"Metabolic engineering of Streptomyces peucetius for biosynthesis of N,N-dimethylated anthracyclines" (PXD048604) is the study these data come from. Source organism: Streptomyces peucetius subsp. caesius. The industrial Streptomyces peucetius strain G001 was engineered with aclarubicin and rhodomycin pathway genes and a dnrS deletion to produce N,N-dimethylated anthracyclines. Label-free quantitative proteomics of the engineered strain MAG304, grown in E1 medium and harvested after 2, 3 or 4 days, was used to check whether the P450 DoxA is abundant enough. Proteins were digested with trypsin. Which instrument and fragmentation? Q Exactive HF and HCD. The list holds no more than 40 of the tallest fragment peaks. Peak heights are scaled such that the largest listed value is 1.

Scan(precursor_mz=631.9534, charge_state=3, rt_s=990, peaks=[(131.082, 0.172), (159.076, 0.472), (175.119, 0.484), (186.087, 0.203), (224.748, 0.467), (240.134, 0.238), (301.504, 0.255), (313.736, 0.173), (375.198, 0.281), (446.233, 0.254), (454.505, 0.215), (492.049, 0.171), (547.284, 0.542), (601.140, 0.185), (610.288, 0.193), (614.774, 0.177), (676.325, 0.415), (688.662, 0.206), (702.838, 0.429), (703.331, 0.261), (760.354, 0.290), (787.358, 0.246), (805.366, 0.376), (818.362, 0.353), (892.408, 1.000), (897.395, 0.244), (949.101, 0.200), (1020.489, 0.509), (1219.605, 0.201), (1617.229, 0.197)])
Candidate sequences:
1. TGTDDGQAQKSEETAAER (firm)
Calculated mass: 1892.8348 Da
Precursor mass error: +1.9 ppm
Matched intensity: 64%
Observed mass: 1892.838 Da
Matched peaks: 131.082 a2 | 159.076 b2 | 175.119 y1 | 186.087 int GQ | 375.198 y3 | 446.233 y4 | 547.284 y5 | 610.288 y11(2+) | 676.325 y6 | 702.838 y13(2+) | 760.354 y14(2+) | 787.358 y7-H2O | 805.366 y7 | 892.408 y8 | 1020.489 y9 | 1219.605 y11